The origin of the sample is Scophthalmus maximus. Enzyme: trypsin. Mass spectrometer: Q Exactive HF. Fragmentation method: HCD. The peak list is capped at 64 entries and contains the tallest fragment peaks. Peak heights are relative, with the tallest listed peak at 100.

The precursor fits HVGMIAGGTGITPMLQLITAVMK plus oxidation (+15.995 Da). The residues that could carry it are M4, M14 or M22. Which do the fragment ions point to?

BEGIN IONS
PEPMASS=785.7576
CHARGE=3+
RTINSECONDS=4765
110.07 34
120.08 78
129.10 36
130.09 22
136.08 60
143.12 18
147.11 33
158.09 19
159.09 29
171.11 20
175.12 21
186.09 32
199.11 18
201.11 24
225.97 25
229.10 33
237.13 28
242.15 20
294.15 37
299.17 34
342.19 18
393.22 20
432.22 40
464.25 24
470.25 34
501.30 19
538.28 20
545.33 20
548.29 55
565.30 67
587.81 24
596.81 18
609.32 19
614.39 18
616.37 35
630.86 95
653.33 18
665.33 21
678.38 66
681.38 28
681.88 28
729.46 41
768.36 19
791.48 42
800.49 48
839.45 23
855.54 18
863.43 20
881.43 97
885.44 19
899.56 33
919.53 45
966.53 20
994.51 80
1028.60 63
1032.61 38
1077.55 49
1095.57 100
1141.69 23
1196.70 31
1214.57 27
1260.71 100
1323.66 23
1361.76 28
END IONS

Ion(s) y5+ at 565.30, y6+ at 678.38 and y8+ at 919.53: match for M22, no match for M14. Putting the modification on M22 matches b10+ at 881.43, b12+ at 1095.57 and y11+ at 1260.71; putting it on M4 does not. The site of modification is M22; the peptide is HVGMIAGGTGITPMLQLITAVM(ox)K.

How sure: firm, 99%
What each peak is:
mz,ion
110.07,immonium H
129.10,y1-H2O+
130.09,y1-NH3+
143.12,GI-CO internal
147.11,y1+
171.11,GI internal
186.09,AGG internal
199.11,TP internal
201.11,PM-CO internal
229.10,PM internal
237.13,b2+
242.15,LQ internal
294.15,y2+
299.17,IAGG internal
342.19,PML internal
393.22,y3+
432.22,b10-H2O++
464.25,y4+
470.25,PMLQ internal
501.30,y5-CH4SO+
538.28,b5+
548.29,b12++
565.30,y5+
587.81,b13-H2O++
596.81,b13++
609.32,b6+
614.39,y6-CH4SO+
630.86,y11++
653.33,b14-H2O++
678.38,y6+
681.38,y12++
681.88,y12++ isotope
791.48,y7+
839.45,b17++
863.43,b10-H2O+
881.43,b10+
919.53,y8+
994.51,b11+
1032.61,y9+
1077.55,b12-H2O+
1095.57,b12+
1196.70,y11-CH4SO+
1260.71,y11+
1323.66,b14+
1361.76,y12+